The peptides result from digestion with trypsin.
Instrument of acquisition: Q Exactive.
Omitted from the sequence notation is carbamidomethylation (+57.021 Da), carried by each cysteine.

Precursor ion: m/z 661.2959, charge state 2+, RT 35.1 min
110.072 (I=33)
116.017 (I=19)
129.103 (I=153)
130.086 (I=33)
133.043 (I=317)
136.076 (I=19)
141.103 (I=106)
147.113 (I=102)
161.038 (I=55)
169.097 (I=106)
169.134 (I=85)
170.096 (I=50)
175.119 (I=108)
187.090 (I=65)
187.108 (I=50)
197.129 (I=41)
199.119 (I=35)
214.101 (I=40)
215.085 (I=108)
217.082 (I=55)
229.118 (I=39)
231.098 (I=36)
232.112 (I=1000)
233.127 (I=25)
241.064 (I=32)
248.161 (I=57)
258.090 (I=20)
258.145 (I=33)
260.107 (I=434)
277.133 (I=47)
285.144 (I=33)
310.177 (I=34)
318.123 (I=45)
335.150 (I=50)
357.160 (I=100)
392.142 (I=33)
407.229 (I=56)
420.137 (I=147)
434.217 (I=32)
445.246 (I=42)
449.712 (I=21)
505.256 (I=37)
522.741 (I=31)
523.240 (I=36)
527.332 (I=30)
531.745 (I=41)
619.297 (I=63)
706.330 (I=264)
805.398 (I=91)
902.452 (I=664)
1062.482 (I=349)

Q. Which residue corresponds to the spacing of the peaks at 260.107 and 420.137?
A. The gap amounts to 160.030; the matching residue is cysteine (C) with carbamidomethylation at residue mass 160.031.

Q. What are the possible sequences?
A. CVCPVSNAVCR (0.99)

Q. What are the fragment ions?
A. 133.043: a1 | 169.097: internal VS-H2O | 169.134: internal PV-CO | 175.119: y1 | 187.108: internal VS | 197.129: internal PV | 232.112: a2 | 258.090: internal CP | 260.107: b2 | 318.123: y2-NH3 | 335.150: y2 | 357.160: internal VCP | 392.142: a3 | 420.137: b3 | 434.217: y3 | 505.256: y4 | 522.741: y9-H2O++ | 523.240: y9-H2O++ 13C | 531.745: y9++ | 619.297: y5 | 706.330: y6 | 805.398: y7 | 902.452: y8 | 1062.482: y9

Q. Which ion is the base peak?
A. That peak, m/z 232.112, is a2: the first 2 residues (CV), charge 1+, minus CO.